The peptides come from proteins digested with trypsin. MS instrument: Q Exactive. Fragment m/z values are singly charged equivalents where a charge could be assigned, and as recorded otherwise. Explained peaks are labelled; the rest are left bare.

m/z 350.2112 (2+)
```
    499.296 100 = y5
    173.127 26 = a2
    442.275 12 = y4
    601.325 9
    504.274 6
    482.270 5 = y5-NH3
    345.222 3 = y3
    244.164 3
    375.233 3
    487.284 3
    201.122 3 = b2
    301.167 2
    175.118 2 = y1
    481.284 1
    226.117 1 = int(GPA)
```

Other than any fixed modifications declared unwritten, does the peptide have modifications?
No.

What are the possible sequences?
SIGPAVR
Confidence in the match: confident, 99%